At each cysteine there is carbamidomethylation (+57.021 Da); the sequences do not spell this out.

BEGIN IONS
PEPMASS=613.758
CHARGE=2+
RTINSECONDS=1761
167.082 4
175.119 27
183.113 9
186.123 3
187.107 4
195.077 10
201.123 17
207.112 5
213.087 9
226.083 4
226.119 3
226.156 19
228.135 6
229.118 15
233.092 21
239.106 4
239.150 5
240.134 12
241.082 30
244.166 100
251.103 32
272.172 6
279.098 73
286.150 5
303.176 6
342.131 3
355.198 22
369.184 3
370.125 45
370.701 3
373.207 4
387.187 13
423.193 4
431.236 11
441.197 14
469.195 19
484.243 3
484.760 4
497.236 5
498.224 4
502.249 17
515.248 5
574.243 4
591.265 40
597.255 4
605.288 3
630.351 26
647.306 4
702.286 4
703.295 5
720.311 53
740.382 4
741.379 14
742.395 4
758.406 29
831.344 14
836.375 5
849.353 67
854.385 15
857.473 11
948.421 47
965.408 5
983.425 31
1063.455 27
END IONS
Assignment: YDVEECQQR
Assignment confidence: near certain, 99%
PTMs: only the fixed ones; Molecular formula: C49H75N15O20S; Calculated monoisotopic mass: 1225.5034 Da; Bond coverage: 8 of 8; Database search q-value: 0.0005; Order not fixed by the main ion series: none
Fragment annotation:
279.098  b2
849.353  y6
720.311  y5
948.421  y7
591.265  y4
251.103  a2
175.119  y1
1063.455  y8
201.123  internal VE-CO
229.118  internal VE
831.344  y6-H2O
431.236  y3
303.176  y2
286.150  y2-NH3
574.243  y4-NH3

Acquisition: Protease for the digest: trypsin. Acquired on Q Exactive.